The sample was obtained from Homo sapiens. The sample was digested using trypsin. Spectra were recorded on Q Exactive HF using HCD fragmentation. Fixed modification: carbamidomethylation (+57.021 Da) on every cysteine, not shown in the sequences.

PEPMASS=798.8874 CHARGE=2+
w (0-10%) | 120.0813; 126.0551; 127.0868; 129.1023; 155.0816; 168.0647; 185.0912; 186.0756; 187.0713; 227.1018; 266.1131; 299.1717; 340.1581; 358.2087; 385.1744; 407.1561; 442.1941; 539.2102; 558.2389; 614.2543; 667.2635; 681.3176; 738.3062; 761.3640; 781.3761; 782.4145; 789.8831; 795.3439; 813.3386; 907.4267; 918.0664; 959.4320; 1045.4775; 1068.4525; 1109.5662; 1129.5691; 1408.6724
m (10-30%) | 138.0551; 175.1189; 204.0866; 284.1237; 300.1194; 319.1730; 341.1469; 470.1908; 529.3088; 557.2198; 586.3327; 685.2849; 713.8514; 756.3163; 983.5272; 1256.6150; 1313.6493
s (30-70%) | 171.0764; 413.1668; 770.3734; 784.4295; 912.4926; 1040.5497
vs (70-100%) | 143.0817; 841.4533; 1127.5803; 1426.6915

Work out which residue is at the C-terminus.
Arginine, written R.

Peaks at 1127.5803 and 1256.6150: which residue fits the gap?
Gap of 129.0347 observed, consistent with residue mass 129.0426 for glutamate (E).

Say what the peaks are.
175.1189 y1, 319.1730 y3, 529.3088 y5, 586.3327 y6, 784.4295 y8, 841.4533 y9, 912.4926 y10, 983.5272 y11, 1040.5497 y12, 1127.5803 y13, 1256.6150 y14, 1313.6493 y15, 1426.6915 y16, 713.8514 y16^2+, 770.3734 y17^2+, 171.0764 b2, 284.1237 b3, 341.1469 b4, 470.1908 b5, 557.2198 b6, 685.2849 b8, 756.3163 b9, 813.3386 b10, 1068.4525 b13, 1109.5662 y13-H2O, 1408.6724 y16-H2O, 761.3640 y17-H2O^2+, 266.1131 b3-H2O, 539.2102 b6-H2O, 667.2635 b8-H2O, 738.3062 b9-H2O, 143.0817 a2, 442.1941 a5, 789.8831 precursor-H2O^2+, 127.0868 GP-CO internal, 155.0816 GP internal, 187.0713 GE internal, 227.1018 P[Oxidation]P[Oxidation] internal, 300.1194 P[Oxidation]GE internal, 413.1668 P[Oxidation]P[Oxidation]GE internal

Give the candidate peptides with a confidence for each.
GP[Oxidation]P[Oxidation]GESGAAGPTGPIGSR, 0.90

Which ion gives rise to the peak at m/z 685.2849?
The peak at m/z 685.2849 is b8: the first 8 residues (GPPGESGA), charge 1+.